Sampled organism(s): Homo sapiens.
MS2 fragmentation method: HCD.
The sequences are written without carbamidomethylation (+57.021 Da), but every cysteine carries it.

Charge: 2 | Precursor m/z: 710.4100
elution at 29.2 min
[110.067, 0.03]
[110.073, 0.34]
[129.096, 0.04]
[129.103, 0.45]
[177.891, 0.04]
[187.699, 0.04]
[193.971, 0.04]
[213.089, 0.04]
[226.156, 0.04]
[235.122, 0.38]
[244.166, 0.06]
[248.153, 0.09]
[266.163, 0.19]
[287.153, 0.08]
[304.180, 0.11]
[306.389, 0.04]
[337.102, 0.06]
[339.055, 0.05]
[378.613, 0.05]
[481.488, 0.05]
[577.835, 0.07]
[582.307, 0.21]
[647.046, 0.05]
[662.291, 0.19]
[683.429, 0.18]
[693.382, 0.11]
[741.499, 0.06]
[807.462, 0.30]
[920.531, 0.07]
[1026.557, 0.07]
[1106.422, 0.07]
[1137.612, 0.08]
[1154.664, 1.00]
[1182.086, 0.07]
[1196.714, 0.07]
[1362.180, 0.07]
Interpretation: HKPHIPFRYPK [highly likely, 90%]
Calculated mass: 1418.7935 Da
Error: +8.4 ppm
Precursor neutral mass: 1418.805 Da
Order taken from the database: H1-K2, P3-H4, P6-Y9, P10-K11
Matched peaks:
| m/z | ion |
|---|---|
| 110.073 | imm H |
| 129.103 | y1-H2O |
| 226.156 | y2-H2O |
| 235.122 | int. PH |
| 244.166 | y2 |
| 248.153 | b2-H2O |
| 266.163 | b2 |
| 304.180 | int. FR |
| 577.835 | y9++ |
| 693.382 | b6-NH3 |
| 807.462 | y6 |
| 920.531 | y7 |
| 1137.612 | y9-NH3 |
| 1154.664 | y9 |